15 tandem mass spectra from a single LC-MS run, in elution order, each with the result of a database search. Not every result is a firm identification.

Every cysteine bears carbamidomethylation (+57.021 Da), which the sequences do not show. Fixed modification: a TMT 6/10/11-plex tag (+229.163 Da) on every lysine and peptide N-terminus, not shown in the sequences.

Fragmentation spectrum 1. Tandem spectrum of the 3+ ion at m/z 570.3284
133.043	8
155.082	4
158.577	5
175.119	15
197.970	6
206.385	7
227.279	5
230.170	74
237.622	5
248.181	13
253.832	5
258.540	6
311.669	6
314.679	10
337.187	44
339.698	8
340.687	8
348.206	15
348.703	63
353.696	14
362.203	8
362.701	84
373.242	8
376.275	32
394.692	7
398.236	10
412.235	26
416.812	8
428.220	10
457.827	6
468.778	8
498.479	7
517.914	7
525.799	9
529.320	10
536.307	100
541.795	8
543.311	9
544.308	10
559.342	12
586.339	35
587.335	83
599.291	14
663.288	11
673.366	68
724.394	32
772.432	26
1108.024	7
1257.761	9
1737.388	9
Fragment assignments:
| m/z | ion |
|---|---|
| 133.043 | C(cam) immonium |
| 230.170 | tag ion |
| 337.187 | y3++ |
| 353.696 | b5-H2O++ |
| 362.701 | b5++ |
| 376.275 | y1+ |
| 412.235 | b6++ |
| 468.778 | b7++ |
| 536.307 | y2+ |
| 559.342 | a4+ |
| 587.335 | b4+ |
| 673.366 | y3+ |
| 724.394 | b5+ |
| 772.432 | y4+ |
Peptide: AQGTHVLVHCK isolated at M+1 (confidence 0.99)
Monoisotopic mass: 1706.9656 Da
Backbone bonds with an ion: 7 of 10

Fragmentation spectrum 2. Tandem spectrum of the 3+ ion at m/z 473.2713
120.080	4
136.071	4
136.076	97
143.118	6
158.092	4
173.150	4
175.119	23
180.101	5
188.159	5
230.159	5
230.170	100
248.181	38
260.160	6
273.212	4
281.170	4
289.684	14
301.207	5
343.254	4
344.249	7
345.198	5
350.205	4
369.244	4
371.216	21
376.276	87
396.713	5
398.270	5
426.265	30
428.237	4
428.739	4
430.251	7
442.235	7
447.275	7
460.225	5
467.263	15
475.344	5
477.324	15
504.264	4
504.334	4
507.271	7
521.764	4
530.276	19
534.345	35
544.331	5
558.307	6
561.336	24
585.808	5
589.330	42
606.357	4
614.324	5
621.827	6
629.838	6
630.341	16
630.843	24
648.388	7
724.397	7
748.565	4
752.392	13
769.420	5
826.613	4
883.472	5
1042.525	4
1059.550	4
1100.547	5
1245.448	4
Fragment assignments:
| m/z | ion |
|---|---|
| 136.076 | Y immonium |
| 230.159 | y2-H2O++ |
| 230.170 | tag ion |
| 376.276 | y1+ |
| 426.265 | b2-NH3+ |
| 442.235 | b5++ |
| 467.263 | prec-NH3+++ |
| 477.324 | y2+ |
| 507.271 | y7-H2O++ |
| 534.345 | y3+ |
| 589.330 | b3-NH3+ |
| 606.357 | b3+ |
| 648.388 | y4+ |
| 752.392 | b4-NH3+ |
| 769.420 | b4+ |
Peptide: RGYYNGTK isolated at M+1 (confidence 0.99)
Monoisotopic mass: 1415.7927 Da
Backbone bonds with an ion: 5 of 7

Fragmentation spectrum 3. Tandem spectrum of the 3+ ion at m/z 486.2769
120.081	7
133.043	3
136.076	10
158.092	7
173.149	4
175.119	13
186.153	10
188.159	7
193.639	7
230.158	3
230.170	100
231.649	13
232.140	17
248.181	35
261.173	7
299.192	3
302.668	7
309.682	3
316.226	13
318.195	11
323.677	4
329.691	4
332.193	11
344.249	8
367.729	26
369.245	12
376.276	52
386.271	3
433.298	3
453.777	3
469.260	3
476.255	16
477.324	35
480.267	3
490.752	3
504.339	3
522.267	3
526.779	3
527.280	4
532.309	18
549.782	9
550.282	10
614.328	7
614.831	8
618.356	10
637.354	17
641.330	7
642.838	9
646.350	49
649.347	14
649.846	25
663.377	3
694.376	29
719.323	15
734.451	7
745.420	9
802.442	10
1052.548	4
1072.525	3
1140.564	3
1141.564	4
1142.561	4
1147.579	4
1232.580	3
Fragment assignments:
| m/z | ion |
|---|---|
| 133.043 | C(cam) immonium |
| 136.076 | Y immonium |
| 193.639 | b1++ |
| 230.158 | y2-H2O++ |
| 230.170 | tag ion |
| 323.677 | b3-NH3++ |
| 332.193 | b3++ |
| 376.276 | y1+ |
| 386.271 | b1+ |
| 477.324 | y2+ |
| 480.267 | prec-NH3+++ |
| 532.309 | b2-NH3+ |
| 637.354 | y3+ |
| 646.350 | b3-NH3+ |
| 663.377 | b3+ |
| 694.376 | y4+ |
| 745.420 | b4-NH3+ |
| 802.442 | b5-NH3+ |
| 1052.548 | y7-H2O+ |
Peptide: RYNVGCTK isolated at M+1 (confidence 0.99)
Monoisotopic mass: 1454.8070 Da
Backbone bonds with an ion: 6 of 7

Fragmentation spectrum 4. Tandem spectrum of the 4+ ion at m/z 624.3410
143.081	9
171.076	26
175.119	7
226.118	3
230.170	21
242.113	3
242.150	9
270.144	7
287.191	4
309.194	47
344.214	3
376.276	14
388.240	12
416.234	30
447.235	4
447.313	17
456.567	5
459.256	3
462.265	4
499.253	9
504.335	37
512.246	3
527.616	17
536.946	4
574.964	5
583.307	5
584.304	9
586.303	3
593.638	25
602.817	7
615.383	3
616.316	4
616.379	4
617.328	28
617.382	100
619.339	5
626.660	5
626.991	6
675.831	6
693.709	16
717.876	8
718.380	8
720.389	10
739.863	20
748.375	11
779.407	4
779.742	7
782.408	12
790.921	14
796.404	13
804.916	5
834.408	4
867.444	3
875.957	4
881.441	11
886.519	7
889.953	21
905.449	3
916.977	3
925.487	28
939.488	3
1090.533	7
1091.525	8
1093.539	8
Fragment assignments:
| m/z | ion |
|---|---|
| 143.081 | int P[+15.9949]G-CO |
| 171.076 | int P[+15.9949]G |
| 230.170 | tag ion |
| 242.113 | int P[+15.9949]GA |
| 242.150 | int AGI |
| 270.144 | int P[+15.9949]GV |
| 287.191 | b1+ |
| 309.194 | y4++ |
| 376.276 | y1+ |
| 388.240 | a2+ |
| 416.234 | b2+ |
| 447.313 | y2+ |
| 456.567 | b11+++ |
| 499.253 | b13+++ |
| 504.335 | y3+ |
| 536.946 | b14+++ |
| 586.303 | b4+ |
| 593.638 | b16+++ |
| 617.382 | y4+ |
| 626.660 | b17+++ |
| 626.991 | b17+++ M+1 |
| 675.831 | b11-NH3++ |
| 693.709 | y19+++ |
| 739.863 | b13-NH3++ |
| 748.375 | b13++ |
| 796.404 | b14-NH3++ |
| 804.916 | b14++ |
| 881.441 | b16-NH3++ |
| 886.519 | y7+ |
| 889.953 | b16++ |
| 939.488 | b17++ |
Peptide: GEP[+15.9949]GPRGERGEAGIP[+15.9949]GVP[+15.9949]GAK (confidence 0.70)

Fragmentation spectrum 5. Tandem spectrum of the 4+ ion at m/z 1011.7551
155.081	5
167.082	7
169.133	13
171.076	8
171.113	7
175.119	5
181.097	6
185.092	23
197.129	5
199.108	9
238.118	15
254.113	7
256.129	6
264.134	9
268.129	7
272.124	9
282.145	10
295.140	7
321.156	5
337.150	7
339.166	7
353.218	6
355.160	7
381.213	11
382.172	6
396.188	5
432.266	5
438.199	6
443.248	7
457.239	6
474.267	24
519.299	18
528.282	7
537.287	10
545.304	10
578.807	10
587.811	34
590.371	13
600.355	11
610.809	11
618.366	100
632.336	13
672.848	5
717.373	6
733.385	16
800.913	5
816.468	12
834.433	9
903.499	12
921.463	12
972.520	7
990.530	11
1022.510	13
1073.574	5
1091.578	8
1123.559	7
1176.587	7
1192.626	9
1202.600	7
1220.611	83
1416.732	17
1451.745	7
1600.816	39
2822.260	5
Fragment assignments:
| m/z | ion |
|---|---|
| 155.081 | int GP |
| 167.082 | int PS-H2O |
| 169.133 | int VP-CO |
| 171.113 | int PT-CO |
| 175.119 | y1+ |
| 181.097 | int PT-H2O |
| 185.092 | int PS |
| 197.129 | int VP |
| 199.108 | int PT |
| 238.118 | int PGT-H2O |
| 256.129 | int PGT |
| 264.134 | int PSP-H2O |
| 282.145 | int PSP |
| 381.213 | int PSPV |
| 432.266 | b2+ |
| 457.239 | y4-NH3+ |
| 474.267 | y4+ |
| 519.299 | b3+ |
| 528.282 | y5-NH3+ |
| 545.304 | y5+ |
| 590.371 | a4+ |
| 600.355 | b4-H2O+ |
| 610.809 | y12++ |
| 618.366 | b4+ |
| 632.336 | y6+ |
| 733.385 | y7+ |
| 800.913 | y16++ |
| 816.468 | b6+ |
| 834.433 | y8+ |
| 903.499 | b7+ |
| 921.463 | y9+ |
| 972.520 | b8-H2O+ |
| 990.530 | b8+ |
| 1022.510 | y10+ |
| 1073.574 | b9-H2O+ |
| 1091.578 | b9+ |
| 1123.559 | y11+ |
| 1192.626 | b10+ |
| 1202.600 | y12-H2O+ |
| 1220.611 | y12+ |
| 1416.732 | y14+ |
| 1451.745 | b13+ |
| 1600.816 | y16+ |
Peptide: TTSVPTSSTTSTATTSTTSGPGTTPSPVPTTSTTSAPTTR isolated at M+1 (confidence 0.99)
Monoisotopic mass: 4041.9916 Da
Backbone bonds with an ion: 21 of 39

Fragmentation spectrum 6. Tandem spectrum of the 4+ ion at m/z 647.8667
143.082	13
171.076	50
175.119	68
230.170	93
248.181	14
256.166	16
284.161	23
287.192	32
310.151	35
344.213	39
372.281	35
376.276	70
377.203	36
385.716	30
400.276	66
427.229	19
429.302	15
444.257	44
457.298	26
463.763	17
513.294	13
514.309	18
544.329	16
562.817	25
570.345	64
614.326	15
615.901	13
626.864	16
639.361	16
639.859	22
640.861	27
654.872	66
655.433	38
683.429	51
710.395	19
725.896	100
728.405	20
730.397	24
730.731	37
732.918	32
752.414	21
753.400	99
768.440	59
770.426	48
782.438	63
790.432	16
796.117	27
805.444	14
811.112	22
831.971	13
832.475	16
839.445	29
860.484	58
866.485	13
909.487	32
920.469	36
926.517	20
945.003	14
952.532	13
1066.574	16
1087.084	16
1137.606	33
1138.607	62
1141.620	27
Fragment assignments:
| m/z | ion |
|---|---|
| 143.082 | int P[+15.9949]G-CO |
| 171.076 | int P[+15.9949]G |
| 175.119 | y1+ |
| 230.170 | tag ion |
| 256.166 | int VGV |
| 284.161 | int LP[+15.9949]G |
| 287.192 | b1+ |
| 372.281 | a2+ |
| 377.203 | y7-NH3++ |
| 385.716 | y7++ |
| 400.276 | b2+ |
| 427.229 | y4-NH3+ |
| 444.257 | y4+ |
| 463.763 | y9++ |
| 513.294 | y10++ |
| 562.817 | b9++ |
| 570.345 | b4+ |
| 640.861 | b11++ |
| 654.872 | y13++ |
| 655.433 | a5+ |
| 683.429 | b5+ |
| 725.896 | b13++ |
| 730.397 | y22+++ |
| 730.731 | y22+++ M+1 |
| 732.918 | y15++ |
| 753.400 | y7-NH3+ |
| 770.426 | y7+ |
| 782.438 | b14++ |
| 790.432 | y16++ |
| 805.444 | b23+++ |
| 831.971 | b15++ |
| 832.475 | b15++ M+1 |
| 860.484 | b16++ |
| 909.487 | y9-NH3+ |
| 926.517 | y9+ |
| 945.003 | y19-NH3++ |
Peptide: GLP[+15.9949]GLP[+15.9949]GRDGVP[+15.9949]GLVGVP[+15.9949]GRP[+15.9949]GVR (confidence 0.75)

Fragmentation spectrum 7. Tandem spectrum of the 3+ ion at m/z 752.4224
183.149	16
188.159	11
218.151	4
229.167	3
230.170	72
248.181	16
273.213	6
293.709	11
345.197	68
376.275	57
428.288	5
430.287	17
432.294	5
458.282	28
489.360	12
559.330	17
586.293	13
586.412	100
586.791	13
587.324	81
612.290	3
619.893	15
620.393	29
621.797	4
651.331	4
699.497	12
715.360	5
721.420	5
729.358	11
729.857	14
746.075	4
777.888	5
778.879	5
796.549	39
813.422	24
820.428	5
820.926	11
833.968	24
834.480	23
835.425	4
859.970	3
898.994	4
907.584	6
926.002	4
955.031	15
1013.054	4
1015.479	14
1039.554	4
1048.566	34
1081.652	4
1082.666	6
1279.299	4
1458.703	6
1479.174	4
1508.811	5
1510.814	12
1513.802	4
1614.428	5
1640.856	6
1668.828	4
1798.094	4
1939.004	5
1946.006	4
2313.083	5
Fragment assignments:
| m/z | ion |
|---|---|
| 230.170 | tag ion |
| 293.709 | y3++ |
| 345.197 | b1+ |
| 376.275 | y1+ |
| 430.287 | a2+ |
| 458.282 | b2+ |
| 489.360 | y2+ |
| 559.330 | a3+ |
| 586.293 | b8++ |
| 586.412 | y3+ |
| 586.791 | b8++ M+1 |
| 587.324 | b3+ |
| 619.893 | y9++ |
| 620.393 | y9++ M+1 |
| 699.497 | y4+ |
| 729.358 | b11++ |
| 729.857 | b11++ M+1 |
| 746.075 | prec-NH3+++ |
| 777.888 | b12++ |
| 796.549 | y5+ |
| 813.422 | b5+ |
| 833.968 | y13++ |
| 907.584 | y6-NH3+ |
| 955.031 | y15++ |
| 1015.479 | b7+ |
Peptide: DLEPESDRSAQPLPLK isolated at M+2 (confidence 0.99)
Monoisotopic mass: 2252.2418 Da
Backbone bonds with an ion: 11 of 15

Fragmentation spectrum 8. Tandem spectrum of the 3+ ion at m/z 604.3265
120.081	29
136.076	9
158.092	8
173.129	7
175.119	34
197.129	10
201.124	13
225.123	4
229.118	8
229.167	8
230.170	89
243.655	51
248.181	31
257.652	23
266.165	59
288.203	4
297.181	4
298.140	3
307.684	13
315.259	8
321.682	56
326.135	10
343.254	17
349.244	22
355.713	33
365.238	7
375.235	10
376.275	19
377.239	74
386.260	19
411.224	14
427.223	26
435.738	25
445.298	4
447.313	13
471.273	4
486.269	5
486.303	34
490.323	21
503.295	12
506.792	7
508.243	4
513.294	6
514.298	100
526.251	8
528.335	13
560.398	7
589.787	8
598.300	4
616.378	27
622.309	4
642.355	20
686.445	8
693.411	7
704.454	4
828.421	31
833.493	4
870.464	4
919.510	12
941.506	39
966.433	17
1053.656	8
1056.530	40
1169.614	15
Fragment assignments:
| m/z | ion |
|---|---|
| 120.081 | F immonium |
| 158.092 | y1-NH3+ |
| 173.129 | int SI-CO |
| 175.119 | y1+ |
| 201.124 | int SI |
| 229.118 | int LD |
| 230.170 | tag ion |
| 257.652 | b2++ |
| 288.203 | y2+ |
| 321.682 | b3++ |
| 326.135 | int DID[-18.0106] |
| 349.244 | a1+ |
| 375.235 | y3+ |
| 377.239 | b1+ |
| 427.223 | b5-NH3++ |
| 435.738 | b5++ |
| 486.269 | y4-NH3+ |
| 486.303 | a2+ |
| 503.295 | y4+ |
| 514.298 | b2+ |
| 589.787 | b8-NH3++ |
| 598.300 | b8++ |
| 616.378 | y5+ |
| 642.355 | b3+ |
| 828.421 | y7+ |
| 870.464 | b5+ |
| 941.506 | y8+ |
| 1056.530 | y9+ |
| 1169.614 | y10+ |
Peptide: FHQLDID[-18.0106]DLQSIR (confidence 0.45); else FHQLDIDD[-18.0106]LQSIR (confidence 0.45)
The site of the modification is ambiguous.

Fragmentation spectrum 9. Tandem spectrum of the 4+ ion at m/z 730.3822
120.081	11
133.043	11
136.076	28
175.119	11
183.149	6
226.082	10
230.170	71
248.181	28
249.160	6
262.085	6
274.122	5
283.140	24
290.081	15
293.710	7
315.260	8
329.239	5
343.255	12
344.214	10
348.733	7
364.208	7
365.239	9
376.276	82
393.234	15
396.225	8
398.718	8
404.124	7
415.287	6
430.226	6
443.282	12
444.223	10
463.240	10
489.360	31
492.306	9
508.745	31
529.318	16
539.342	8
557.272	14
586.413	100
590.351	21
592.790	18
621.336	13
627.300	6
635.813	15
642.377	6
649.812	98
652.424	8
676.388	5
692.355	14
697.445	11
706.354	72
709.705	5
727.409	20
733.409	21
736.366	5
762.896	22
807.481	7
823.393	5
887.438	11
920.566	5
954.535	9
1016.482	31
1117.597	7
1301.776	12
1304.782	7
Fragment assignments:
| m/z | ion |
|---|---|
| 120.081 | F immonium |
| 133.043 | C(cam) immonium |
| 136.076 | Y immonium |
| 230.170 | tag ion |
| 262.085 | int CE-CO |
| 274.122 | int IC |
| 283.140 | int PAN |
| 290.081 | int CE |
| 293.710 | y3++ |
| 344.214 | b1+ |
| 364.208 | b4++ |
| 376.276 | y1+ |
| 396.225 | int PANI |
| 404.124 | int CEN |
| 415.287 | a2+ |
| 443.282 | b2+ |
| 444.223 | b5++ |
| 489.360 | y2+ |
| 508.745 | b6++ |
| 557.272 | b7++ |
| 586.413 | y3+ |
| 590.351 | b3+ |
| 592.790 | b8++ |
| 649.812 | b9++ |
| 697.445 | y4-NH3+ |
| 706.354 | b10++ |
| 727.409 | b4+ |
| 762.896 | b11++ |
| 887.438 | b5+ |
| 1016.482 | b6+ |
| 1117.597 | y7+ |
Peptide: NVFHCEPANILYICENQPLK isolated at M+1 (confidence 0.98)
Monoisotopic mass: 2916.5032 Da
Backbone bonds with an ion: 15 of 19

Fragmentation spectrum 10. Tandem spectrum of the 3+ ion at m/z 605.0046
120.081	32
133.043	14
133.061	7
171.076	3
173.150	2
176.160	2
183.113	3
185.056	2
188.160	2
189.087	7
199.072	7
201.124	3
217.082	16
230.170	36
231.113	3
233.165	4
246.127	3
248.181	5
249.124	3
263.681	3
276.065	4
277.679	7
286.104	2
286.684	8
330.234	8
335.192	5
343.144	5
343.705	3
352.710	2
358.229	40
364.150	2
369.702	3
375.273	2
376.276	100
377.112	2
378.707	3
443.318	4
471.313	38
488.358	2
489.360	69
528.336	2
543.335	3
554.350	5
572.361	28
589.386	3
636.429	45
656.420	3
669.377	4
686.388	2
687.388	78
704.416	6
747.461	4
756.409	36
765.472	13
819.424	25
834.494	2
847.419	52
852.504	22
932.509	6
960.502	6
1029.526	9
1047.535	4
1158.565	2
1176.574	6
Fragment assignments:
| m/z | ion |
|---|---|
| 120.081 | F immonium |
| 133.043 | C(cam) immonium |
| 183.113 | int IS-H2O |
| 189.087 | int TD-CO |
| 199.072 | int TD-H2O |
| 201.124 | int IS |
| 217.082 | int TD |
| 230.170 | tag ion |
| 276.065 | int DC |
| 330.234 | a1+ |
| 358.229 | b1+ |
| 364.150 | int SEF |
| 376.276 | y1+ |
| 377.112 | int TDC |
| 443.318 | a2+ |
| 471.313 | b2+ |
| 489.360 | y2+ |
| 554.350 | b3-H2O+ |
| 572.361 | b3+ |
| 636.429 | y3+ |
| 669.377 | b4-H2O+ |
| 687.388 | b4+ |
| 747.461 | y4-H2O+ |
| 765.472 | y4+ |
| 819.424 | a5+ |
| 834.494 | y5-H2O+ |
| 847.419 | b5+ |
| 852.504 | y5+ |
| 932.509 | a6+ |
| 960.502 | b6+ |
| 1029.526 | b7-H2O+ |
| 1047.535 | b7+ |
| 1158.565 | b8-H2O+ |
| 1176.574 | b8+ |
Peptide: QLTDCISEFLK isolated at M+1 (confidence 0.99)
Monoisotopic mass: 1810.9905 Da
Backbone bonds with an ion: 10 of 10

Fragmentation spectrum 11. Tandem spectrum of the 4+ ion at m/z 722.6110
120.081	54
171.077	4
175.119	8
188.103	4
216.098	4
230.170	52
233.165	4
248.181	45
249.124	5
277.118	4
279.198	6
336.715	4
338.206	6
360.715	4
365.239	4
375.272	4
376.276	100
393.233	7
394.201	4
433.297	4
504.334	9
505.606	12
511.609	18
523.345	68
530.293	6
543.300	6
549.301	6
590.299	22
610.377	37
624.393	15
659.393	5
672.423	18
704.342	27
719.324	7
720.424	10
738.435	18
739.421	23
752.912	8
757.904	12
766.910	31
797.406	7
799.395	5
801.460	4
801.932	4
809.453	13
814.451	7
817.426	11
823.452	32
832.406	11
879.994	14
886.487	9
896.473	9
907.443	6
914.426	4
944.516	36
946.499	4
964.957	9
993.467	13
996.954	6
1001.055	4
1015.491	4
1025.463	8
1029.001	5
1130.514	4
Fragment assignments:
| m/z | ion |
|---|---|
| 120.081 | F immonium |
| 230.170 | tag ion |
| 360.715 | y4-H2O++ |
| 376.276 | y1+ |
| 523.345 | y2+ |
| 590.299 | b4+ |
| 624.393 | y3+ |
| 704.342 | b5+ |
| 720.424 | y4-H2O+ |
| 738.435 | y4+ |
| 817.426 | b6+ |
| 996.954 | b16++ |
| 1015.491 | b8-CH4SO+ |
| 1025.463 | b17++ |
| 1130.514 | b9-CH4SO+ |
Peptide: GSTDNLM[+15.9949]DDIERAVDDGVNTFK isolated at M+1 (confidence 0.90)
Monoisotopic mass: 2885.4119 Da
Backbone bonds with an ion: 9 of 21

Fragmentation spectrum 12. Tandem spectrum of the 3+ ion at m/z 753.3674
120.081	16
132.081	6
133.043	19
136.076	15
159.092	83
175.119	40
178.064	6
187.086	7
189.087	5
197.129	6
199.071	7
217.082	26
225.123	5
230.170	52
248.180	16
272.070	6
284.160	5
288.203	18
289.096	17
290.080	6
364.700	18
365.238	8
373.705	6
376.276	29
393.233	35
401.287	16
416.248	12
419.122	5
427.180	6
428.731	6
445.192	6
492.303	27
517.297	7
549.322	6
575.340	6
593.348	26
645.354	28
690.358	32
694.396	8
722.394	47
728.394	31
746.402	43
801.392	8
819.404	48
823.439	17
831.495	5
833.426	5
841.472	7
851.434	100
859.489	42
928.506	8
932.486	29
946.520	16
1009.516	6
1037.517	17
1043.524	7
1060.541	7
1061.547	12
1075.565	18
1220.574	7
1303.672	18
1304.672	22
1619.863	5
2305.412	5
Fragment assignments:
| m/z | ion |
|---|---|
| 133.043 | C(cam) immonium |
| 136.076 | Y immonium |
| 159.092 | W immonium |
| 175.119 | y1+ |
| 230.170 | tag ion |
| 272.070 | int EC-H2O |
| 288.203 | y2+ |
| 289.096 | int CQ |
| 290.080 | int EC |
| 365.238 | a1+ |
| 393.233 | b1+ |
| 401.287 | y3+ |
| 419.122 | int ECE |
| 492.303 | b2+ |
| 575.340 | b3-H2O+ |
| 593.348 | b3+ |
| 690.358 | y5+ |
| 694.396 | a4+ |
| 722.394 | b4+ |
| 801.392 | y6-H2O+ |
| 819.404 | y6+ |
| 823.439 | a5+ |
| 833.426 | b5-H2O+ |
| 851.434 | b5+ |
| 932.486 | y7+ |
| 1009.516 | a6+ |
| 1037.517 | b6+ |
| 1043.524 | y8-NH3+ |
| 1060.541 | y8+ |
| 1061.547 | y8+ M+1 |
| 1220.574 | y9+ |
Peptide: YVTEEWCQIECELLR isolated at M+1 (confidence 0.99)
Monoisotopic mass: 2256.0758 Da
Backbone bonds with an ion: 13 of 14

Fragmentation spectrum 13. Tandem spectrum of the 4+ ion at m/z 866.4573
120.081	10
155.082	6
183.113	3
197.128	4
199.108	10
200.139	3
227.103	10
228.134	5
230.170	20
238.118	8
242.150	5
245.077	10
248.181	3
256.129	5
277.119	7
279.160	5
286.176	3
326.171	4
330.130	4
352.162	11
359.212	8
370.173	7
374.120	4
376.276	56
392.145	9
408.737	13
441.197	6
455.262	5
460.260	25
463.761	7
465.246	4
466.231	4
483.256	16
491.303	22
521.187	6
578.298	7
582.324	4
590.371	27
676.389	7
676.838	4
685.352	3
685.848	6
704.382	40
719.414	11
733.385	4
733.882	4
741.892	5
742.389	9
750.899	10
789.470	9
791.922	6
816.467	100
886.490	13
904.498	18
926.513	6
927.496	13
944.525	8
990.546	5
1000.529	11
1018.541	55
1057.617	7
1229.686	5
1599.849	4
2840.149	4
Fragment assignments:
| m/z | ion |
|---|---|
| 120.081 | F immonium |
| 155.082 | int PG |
| 199.108 | int TP |
| 200.139 | int NL-CO |
| 227.103 | int PE |
| 228.134 | int NL |
| 230.170 | tag ion |
| 238.118 | int PGT-H2O |
| 242.150 | int LQ |
| 245.077 | int ED |
| 256.129 | int PGT |
| 277.119 | int FE |
| 286.176 | int ITA |
| 326.171 | int PEV |
| 359.212 | b1+ |
| 370.173 | int NPGT |
| 374.120 | int EDE |
| 376.276 | y1+ |
| 392.145 | int FED |
| 408.737 | y5++ |
| 441.197 | int PEVD |
| 460.260 | b2+ |
| 463.761 | y6-H2O++ |
| 483.256 | int PGTNL |
| 491.303 | y2+ |
| 521.187 | int FEDE |
| 582.324 | int PGTNLV |
| 590.371 | y3+ |
| 676.389 | a4+ |
| 704.382 | b4+ |
| 719.414 | y4+ |
| 816.467 | y5+ |
| 886.490 | b6-H2O+ |
| 904.498 | b6+ |
| 926.513 | y6-H2O+ |
| 927.496 | y6-NH3+ |
| 944.525 | y6+ |
| 990.546 | a7+ |
| 1000.529 | b7-H2O+ |
| 1018.541 | b7+ |
| 1057.617 | y7+ |
| 1229.686 | y9+ |
| 1599.849 | b13+ |
Peptide: ETPFLSNPGTNLVFEDEITALQPEVDK isolated at M+1 (confidence 0.99)
Monoisotopic mass: 3460.8019 Da
Backbone bonds with an ion: 14 of 26

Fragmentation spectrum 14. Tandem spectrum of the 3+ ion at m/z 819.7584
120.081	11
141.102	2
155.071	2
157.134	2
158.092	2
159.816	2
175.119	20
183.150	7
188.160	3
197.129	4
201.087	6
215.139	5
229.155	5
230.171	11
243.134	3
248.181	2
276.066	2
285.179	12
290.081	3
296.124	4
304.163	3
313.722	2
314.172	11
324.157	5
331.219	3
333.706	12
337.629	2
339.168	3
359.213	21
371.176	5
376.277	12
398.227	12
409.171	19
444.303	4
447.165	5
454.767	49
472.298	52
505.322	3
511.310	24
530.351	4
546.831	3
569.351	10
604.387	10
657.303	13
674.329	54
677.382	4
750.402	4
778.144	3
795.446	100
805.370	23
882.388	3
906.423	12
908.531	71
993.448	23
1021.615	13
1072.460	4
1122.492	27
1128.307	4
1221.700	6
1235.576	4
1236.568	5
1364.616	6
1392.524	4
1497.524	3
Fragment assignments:
| m/z | ion |
|---|---|
| 158.092 | y1-NH3+ |
| 175.119 | y1+ |
| 201.087 | int AE |
| 215.139 | int EL-CO |
| 230.171 | tag ion |
| 243.134 | int EL |
| 290.081 | int CE |
| 304.163 | y2+ |
| 314.172 | int LAE |
| 324.157 | int PPE |
| 331.219 | a1+ |
| 359.213 | b1+ |
| 371.176 | int PLC |
| 444.303 | a2+ |
| 447.165 | y3-NH3+ |
| 472.298 | b2+ |
| 569.351 | b3+ |
| 657.303 | y5-NH3+ |
| 674.329 | y5+ |
| 795.446 | b5+ |
| 805.370 | y6+ |
| 906.423 | y7+ |
| 908.531 | b6+ |
| 993.448 | y8+ |
| 1021.615 | b7+ |
| 1122.492 | y9+ |
| 1221.700 | b9+ |
| 1235.576 | y10+ |
| 1236.568 | y10+ M+1 |
| 1364.616 | y11+ |
Peptide: ELPPELLAEIESTMPLCER isolated at M+1 (confidence 0.99)
Monoisotopic mass: 2455.2541 Da
Backbone bonds with an ion: 15 of 18

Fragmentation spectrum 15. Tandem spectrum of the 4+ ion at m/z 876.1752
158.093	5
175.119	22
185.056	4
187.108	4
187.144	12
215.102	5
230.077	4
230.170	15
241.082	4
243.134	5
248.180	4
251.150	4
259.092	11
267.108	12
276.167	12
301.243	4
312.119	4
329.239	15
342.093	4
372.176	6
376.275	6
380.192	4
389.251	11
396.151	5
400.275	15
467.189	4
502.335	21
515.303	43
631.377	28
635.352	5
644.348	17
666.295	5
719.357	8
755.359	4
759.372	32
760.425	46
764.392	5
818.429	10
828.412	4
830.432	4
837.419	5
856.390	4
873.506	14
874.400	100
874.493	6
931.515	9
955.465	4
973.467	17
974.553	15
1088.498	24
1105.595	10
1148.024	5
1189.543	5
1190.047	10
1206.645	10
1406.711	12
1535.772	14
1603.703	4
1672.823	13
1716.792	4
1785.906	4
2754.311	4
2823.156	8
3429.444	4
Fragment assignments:
| m/z | ion |
|---|---|
| 158.093 | y1-NH3+ |
| 175.119 | y1+ |
| 187.108 | int DV-CO |
| 215.102 | int DV |
| 230.077 | int DN |
| 230.170 | tag ion |
| 241.082 | int EE-H2O |
| 243.134 | int IE |
| 251.150 | int LH |
| 259.092 | int EE |
| 267.108 | int HE |
| 276.167 | y2+ |
| 301.243 | a1+ |
| 329.239 | b1+ |
| 372.176 | int IEE |
| 380.192 | int LHE |
| 389.251 | y3+ |
| 396.151 | int HEE |
| 400.275 | b2+ |
| 467.189 | int HEEA |
| 502.335 | y4+ |
| 515.303 | b3+ |
| 631.377 | y5+ |
| 644.348 | b4+ |
| 759.372 | b5+ |
| 760.425 | y6+ |
| 856.390 | b6-H2O+ |
| 873.506 | y7+ |
| 874.400 | b6+ |
| 955.465 | b7-H2O+ |
| 973.467 | b7+ |
| 974.553 | y8+ |
| 1088.498 | b8+ |
| 1105.595 | y9+ |
| 1148.024 | b19++ |
| 1189.543 | b20-H2O++ |
| 1190.047 | b20-NH3++ |
| 1206.645 | y10+ |
| 1406.711 | y12+ |
| 1535.772 | y13+ |
| 1672.823 | y14+ |
| 1785.906 | y15+ |
Peptide: VADEDDVDNEEAALLHEEATMTIEELLTR isolated at M+1 (confidence 0.99)
Monoisotopic mass: 3499.6715 Da
Backbone bonds with an ion: 22 of 28

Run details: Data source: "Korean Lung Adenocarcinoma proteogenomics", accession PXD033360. The material is from Homo sapiens. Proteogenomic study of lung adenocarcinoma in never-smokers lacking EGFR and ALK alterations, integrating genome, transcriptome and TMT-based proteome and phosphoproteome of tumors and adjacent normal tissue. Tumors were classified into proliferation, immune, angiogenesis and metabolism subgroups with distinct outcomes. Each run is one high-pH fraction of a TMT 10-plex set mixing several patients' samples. The sample: material: lung tissue; clinical group: never-smoker lung adenocarcinoma without EGFR or ALK alteration; extract: tryptic peptides, high-pH reversed-phase fraction, global proteome; fraction: 5. Cleaved with trypsin. How were the spectra acquired? On Q Exactive, using HCD.